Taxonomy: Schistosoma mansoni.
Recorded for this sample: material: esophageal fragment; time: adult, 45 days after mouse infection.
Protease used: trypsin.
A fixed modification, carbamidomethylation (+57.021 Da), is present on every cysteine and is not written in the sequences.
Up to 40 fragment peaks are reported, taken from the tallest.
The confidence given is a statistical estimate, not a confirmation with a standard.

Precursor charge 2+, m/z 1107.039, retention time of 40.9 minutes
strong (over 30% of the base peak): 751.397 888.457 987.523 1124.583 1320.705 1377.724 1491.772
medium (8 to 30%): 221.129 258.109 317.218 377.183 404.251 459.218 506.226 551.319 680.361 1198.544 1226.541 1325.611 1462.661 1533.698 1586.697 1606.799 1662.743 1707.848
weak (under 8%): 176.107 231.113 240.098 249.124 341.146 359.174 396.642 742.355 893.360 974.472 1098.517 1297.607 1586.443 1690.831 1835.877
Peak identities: y3 at 317.218, y4 at 404.251, y5 at 551.319, y6 at 680.361, y7 at 751.397, y8 at 888.457, y9 at 987.523, y10 at 1124.583, y12 at 1320.705, y13 at 1377.724, y14 at 1491.772, y15 at 1606.799, y16 at 1707.848, b2 at 249.124, b3 at 377.183, b4 at 506.226, b8 at 893.360, b11 at 1226.541, b12 at 1325.611, b13 at 1462.661, b14 at 1533.698, b15 at 1662.743, y16-NH3 at 1690.831, y18-NH3(2+) at 974.472, b2-H2O at 231.113, b3-H2O at 359.174, a2 at 221.129, a11 at 1198.544, prec-NH3(2+) at 1098.517, internal QE-H2O at 240.098, internal QE at 258.109
Best candidate: FTQETDNGPVHVHAEFSGLK
Est. probability: 0.99
Chemical formula: C98H145N27O32
Calculated mass: 2212.0549 Da
Intensity explained: 89%
Bonds covered: 15 of 19
Order taken from the database: F1-T2, P9-V10, G18-K20